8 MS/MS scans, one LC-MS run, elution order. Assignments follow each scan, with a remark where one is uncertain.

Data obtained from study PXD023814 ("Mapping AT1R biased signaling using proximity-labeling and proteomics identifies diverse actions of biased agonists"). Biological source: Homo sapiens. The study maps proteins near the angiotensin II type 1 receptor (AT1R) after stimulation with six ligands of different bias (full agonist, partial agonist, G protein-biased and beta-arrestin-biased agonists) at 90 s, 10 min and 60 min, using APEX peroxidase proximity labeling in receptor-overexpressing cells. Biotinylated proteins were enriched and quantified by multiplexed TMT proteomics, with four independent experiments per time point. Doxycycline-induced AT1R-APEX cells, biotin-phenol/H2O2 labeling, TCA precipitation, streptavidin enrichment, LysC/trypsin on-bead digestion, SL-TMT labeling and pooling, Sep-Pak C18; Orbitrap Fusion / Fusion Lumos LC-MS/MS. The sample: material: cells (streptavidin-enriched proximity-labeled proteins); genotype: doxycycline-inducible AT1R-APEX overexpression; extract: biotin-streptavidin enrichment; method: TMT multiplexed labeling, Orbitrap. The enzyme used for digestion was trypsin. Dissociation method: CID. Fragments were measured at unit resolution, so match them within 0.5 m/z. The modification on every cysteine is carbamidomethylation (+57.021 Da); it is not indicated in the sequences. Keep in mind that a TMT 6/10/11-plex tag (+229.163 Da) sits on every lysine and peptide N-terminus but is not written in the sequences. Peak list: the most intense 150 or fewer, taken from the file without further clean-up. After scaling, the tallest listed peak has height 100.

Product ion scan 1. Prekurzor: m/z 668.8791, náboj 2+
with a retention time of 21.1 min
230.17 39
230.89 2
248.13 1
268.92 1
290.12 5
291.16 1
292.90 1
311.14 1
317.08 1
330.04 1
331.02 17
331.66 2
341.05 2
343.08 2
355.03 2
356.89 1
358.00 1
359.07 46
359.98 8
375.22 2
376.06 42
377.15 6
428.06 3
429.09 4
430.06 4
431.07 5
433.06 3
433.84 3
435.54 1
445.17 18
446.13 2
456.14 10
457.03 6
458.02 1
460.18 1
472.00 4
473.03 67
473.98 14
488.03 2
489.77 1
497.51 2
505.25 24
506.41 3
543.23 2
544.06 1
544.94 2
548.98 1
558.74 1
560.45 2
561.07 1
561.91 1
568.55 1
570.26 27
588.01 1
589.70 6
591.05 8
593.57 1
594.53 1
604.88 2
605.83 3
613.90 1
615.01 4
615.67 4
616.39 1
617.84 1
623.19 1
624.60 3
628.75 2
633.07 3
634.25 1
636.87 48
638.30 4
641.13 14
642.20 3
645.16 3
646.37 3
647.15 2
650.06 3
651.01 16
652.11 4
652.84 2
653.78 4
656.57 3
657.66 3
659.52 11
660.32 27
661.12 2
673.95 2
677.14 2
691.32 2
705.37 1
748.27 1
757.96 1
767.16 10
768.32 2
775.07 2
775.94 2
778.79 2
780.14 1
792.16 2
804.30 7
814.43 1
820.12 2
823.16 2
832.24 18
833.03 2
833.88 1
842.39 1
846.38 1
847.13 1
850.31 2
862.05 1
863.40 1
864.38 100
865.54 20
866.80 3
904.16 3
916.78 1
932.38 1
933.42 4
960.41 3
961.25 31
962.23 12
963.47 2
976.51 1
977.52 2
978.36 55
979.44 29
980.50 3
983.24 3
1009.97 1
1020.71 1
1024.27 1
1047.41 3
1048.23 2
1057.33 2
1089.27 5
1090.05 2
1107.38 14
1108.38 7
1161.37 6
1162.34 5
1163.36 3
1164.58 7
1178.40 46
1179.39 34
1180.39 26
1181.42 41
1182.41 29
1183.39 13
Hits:
1. ENPVYEK, 30%
Assignments: 864.38 y(5); 473.03 b(2); 978.36 y(6); 359.07 b(1); 376.06 y(1); 961.25 b(6); 979.44 y(6) M+1; 570.26 b(3); 505.25 y(2); 865.54 y(5) M+1; 832.24 b(5); 445.17 a(2); 331.02 a(1); 473.98 b(2) M+1; 962.23 b(6) M+1; 659.52 precursor-H2O++; 456.14 b(2)-NH3; 767.16 y(4); 359.98 b(1) M+1; 804.30 a(5); 377.15 y(1) M+1; 506.41 y(2) M+1; 960.41 y(6)-H2O; 768.32 y(4) M+1

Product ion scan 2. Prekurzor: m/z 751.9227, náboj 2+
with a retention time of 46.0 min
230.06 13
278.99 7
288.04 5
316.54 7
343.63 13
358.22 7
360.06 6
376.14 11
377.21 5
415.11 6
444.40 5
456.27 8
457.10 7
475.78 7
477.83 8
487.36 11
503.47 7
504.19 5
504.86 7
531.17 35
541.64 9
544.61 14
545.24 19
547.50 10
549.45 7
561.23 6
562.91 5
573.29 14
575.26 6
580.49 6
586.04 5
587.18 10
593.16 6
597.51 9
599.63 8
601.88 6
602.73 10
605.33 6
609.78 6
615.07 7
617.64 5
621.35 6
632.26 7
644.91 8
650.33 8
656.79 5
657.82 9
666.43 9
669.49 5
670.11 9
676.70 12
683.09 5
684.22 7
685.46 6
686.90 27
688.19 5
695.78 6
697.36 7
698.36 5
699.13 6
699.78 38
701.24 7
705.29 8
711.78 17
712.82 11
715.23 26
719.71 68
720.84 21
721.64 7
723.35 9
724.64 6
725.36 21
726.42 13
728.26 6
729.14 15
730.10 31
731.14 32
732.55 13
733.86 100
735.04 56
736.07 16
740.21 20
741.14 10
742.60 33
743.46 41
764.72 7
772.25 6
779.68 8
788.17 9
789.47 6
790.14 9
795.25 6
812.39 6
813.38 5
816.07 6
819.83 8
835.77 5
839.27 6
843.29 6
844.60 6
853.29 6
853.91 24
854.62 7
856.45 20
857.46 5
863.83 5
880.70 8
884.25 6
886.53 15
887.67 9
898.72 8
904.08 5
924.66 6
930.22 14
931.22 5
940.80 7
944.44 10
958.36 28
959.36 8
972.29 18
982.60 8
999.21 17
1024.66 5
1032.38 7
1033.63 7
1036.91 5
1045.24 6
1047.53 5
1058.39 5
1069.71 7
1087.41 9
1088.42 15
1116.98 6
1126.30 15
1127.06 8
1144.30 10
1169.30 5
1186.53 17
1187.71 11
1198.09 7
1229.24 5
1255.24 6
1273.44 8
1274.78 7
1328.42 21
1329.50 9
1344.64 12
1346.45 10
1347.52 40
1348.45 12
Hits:
1. SVEGLQEGSVLR, 80%
Assignments: 531.17 y(5); 742.60 precursor-H2O++; 958.36 y(9); 715.23 b(5); 545.24 b(3); 972.29 b(7); 1186.53 y(11); 1088.42 a(9); 1187.71 y(11) M+1; 1087.41 y(10); 788.17 y(7); 959.36 y(9) M+1; 697.36 b(5)-H2O; 843.29 b(6); 288.04 y(2)

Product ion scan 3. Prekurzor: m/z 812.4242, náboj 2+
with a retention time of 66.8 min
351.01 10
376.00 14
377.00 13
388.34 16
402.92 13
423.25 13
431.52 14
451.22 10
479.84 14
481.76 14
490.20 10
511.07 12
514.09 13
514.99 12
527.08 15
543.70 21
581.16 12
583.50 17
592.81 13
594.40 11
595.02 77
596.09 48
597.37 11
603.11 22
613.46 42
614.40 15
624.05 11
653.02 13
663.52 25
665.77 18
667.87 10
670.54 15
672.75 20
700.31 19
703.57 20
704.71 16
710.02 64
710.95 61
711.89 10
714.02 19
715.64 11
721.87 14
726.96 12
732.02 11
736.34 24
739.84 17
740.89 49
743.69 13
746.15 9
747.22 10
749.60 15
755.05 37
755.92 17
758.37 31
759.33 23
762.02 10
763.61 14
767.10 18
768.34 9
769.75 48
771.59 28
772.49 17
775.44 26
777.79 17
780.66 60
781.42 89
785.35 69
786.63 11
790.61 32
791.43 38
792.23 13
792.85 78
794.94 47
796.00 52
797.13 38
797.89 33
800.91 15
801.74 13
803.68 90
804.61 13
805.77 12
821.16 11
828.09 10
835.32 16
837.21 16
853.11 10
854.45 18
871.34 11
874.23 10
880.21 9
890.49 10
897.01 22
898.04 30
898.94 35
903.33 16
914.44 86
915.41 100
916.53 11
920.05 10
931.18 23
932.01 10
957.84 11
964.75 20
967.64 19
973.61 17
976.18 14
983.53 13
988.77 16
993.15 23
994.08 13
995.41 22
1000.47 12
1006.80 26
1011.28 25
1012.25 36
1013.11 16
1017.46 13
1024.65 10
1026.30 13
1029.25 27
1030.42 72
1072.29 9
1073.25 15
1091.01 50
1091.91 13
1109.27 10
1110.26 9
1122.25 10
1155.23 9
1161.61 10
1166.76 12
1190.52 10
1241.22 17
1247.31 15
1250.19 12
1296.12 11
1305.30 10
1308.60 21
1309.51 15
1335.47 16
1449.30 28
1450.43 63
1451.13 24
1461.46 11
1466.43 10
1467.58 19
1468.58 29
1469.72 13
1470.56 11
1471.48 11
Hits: no reliable match

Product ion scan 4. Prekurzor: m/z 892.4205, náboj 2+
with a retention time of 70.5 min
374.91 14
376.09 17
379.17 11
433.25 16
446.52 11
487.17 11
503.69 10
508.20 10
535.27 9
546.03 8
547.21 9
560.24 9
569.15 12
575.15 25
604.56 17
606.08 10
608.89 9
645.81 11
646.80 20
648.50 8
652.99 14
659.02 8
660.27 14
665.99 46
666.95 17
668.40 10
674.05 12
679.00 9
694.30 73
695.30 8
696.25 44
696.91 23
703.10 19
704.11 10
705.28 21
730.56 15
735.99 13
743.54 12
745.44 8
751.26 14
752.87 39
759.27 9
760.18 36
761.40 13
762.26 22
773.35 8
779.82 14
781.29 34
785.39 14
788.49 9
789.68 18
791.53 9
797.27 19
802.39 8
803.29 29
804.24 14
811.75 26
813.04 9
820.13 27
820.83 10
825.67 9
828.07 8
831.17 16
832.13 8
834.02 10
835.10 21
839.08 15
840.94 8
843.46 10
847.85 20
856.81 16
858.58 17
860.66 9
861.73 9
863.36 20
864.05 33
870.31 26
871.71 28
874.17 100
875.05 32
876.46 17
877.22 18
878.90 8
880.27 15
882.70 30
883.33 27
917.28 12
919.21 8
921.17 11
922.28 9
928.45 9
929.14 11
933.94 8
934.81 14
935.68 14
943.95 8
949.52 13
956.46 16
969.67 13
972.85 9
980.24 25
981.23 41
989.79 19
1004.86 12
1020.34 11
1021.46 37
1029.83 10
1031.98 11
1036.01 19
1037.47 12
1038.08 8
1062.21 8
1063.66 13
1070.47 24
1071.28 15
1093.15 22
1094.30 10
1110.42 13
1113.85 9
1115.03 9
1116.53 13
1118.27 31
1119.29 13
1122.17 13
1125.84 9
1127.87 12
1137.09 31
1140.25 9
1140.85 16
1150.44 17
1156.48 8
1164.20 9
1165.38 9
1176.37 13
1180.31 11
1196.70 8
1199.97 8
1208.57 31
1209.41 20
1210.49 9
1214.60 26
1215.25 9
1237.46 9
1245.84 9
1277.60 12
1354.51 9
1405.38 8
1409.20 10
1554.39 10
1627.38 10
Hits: none found

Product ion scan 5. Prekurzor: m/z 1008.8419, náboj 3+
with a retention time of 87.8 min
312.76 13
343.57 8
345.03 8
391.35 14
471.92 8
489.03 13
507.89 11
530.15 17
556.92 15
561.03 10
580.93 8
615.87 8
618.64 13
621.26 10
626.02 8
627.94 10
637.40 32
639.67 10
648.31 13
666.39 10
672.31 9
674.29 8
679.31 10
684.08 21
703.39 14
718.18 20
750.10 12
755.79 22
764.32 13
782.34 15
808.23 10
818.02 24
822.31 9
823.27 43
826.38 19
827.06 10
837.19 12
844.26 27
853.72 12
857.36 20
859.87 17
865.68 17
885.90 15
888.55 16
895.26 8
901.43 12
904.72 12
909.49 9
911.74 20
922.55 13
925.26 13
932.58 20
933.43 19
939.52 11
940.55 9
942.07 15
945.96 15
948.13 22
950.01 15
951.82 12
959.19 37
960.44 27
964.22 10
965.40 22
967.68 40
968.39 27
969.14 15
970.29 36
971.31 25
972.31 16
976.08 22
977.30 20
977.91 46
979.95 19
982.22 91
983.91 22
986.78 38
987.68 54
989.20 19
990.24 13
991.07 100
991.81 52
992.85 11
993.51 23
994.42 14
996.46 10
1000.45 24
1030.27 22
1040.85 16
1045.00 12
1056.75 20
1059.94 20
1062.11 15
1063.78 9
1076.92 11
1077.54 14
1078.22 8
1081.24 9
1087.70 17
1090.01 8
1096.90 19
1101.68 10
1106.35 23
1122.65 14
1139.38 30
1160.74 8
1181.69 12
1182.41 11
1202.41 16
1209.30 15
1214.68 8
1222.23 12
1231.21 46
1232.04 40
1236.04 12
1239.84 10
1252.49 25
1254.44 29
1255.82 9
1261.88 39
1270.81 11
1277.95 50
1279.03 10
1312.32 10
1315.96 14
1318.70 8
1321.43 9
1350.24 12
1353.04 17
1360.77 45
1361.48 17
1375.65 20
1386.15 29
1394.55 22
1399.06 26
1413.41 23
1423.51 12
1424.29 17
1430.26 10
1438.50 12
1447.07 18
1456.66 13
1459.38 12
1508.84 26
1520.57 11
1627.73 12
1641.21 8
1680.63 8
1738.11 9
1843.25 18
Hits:
1. LDYSYDDFLDTVQETATSIGNAK, 35%
Assignments: 967.68 b(14)++; 1077.54 y(18)++; 621.26 b(3)

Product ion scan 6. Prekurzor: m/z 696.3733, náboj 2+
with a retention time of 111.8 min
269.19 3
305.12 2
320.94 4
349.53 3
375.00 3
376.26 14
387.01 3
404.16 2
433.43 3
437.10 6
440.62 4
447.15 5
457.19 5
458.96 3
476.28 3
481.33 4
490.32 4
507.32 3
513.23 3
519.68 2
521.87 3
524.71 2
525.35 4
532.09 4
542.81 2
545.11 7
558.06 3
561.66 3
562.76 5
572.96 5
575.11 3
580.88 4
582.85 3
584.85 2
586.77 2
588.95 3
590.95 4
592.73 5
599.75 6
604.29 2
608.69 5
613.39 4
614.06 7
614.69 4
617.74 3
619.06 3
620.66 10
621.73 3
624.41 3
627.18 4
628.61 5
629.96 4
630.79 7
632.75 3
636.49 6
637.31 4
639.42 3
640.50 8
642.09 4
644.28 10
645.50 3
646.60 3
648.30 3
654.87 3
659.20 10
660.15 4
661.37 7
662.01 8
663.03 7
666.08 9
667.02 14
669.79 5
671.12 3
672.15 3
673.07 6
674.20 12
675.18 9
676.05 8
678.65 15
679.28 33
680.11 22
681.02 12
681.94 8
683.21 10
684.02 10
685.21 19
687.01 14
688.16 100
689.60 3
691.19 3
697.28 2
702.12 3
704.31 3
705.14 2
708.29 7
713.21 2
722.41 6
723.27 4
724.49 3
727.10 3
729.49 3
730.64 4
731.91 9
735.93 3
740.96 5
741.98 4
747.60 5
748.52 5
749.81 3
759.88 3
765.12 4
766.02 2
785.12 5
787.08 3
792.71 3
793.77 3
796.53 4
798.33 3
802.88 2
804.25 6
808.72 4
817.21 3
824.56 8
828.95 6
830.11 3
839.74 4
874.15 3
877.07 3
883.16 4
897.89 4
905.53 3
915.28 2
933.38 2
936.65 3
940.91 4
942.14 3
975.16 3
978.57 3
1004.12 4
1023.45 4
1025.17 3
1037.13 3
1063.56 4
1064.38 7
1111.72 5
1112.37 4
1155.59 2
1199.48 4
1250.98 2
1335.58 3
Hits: not identified

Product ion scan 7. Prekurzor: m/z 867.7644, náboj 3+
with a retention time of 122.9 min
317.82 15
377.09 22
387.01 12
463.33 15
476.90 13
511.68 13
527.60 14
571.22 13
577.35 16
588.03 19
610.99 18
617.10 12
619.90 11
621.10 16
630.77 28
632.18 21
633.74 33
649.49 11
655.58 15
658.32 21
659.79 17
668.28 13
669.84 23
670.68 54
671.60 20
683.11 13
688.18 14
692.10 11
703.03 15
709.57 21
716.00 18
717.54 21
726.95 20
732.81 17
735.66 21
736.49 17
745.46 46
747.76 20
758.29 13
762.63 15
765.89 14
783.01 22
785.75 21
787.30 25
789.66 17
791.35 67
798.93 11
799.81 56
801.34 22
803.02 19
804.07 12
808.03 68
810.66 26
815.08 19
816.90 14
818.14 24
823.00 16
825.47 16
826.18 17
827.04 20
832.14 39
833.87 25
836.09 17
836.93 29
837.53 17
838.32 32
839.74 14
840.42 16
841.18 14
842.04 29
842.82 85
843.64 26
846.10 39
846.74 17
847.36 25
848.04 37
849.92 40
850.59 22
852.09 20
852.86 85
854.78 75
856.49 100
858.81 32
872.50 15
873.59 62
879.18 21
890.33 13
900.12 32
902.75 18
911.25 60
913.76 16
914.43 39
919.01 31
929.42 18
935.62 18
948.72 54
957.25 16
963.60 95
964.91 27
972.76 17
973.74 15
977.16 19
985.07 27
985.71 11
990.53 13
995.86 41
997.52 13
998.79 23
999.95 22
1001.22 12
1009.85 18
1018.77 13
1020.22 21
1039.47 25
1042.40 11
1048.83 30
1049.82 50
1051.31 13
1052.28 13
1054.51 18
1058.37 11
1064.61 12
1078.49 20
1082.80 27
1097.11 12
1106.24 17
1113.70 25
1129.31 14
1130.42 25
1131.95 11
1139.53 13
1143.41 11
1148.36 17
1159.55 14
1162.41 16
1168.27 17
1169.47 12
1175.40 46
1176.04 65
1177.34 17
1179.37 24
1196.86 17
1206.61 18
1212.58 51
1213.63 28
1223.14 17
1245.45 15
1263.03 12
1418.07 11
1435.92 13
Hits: unidentified

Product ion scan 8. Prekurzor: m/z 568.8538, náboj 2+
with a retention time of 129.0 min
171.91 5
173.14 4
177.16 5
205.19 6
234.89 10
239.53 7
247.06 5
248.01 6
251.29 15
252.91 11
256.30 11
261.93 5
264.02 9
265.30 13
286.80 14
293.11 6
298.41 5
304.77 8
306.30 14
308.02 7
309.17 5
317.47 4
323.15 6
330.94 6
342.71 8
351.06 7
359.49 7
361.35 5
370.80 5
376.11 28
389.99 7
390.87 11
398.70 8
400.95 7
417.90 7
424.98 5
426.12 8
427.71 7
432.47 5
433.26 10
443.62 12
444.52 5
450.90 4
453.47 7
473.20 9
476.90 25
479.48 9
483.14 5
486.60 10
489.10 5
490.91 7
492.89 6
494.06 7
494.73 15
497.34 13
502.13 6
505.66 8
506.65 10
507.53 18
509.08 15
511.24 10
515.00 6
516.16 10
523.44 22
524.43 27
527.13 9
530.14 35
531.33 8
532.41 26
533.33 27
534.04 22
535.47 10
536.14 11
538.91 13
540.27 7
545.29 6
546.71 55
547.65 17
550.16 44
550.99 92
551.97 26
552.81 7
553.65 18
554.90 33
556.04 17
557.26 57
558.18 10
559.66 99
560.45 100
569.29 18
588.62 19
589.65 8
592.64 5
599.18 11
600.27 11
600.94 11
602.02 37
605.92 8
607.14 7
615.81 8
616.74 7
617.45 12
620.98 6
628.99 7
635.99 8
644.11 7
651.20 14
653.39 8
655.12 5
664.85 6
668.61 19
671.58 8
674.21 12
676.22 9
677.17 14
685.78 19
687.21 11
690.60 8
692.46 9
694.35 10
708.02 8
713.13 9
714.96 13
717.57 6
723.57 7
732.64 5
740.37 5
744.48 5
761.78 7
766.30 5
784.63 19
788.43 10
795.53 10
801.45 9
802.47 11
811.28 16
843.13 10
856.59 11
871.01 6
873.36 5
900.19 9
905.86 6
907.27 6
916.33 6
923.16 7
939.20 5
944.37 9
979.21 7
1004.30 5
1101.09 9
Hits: no peptide assigned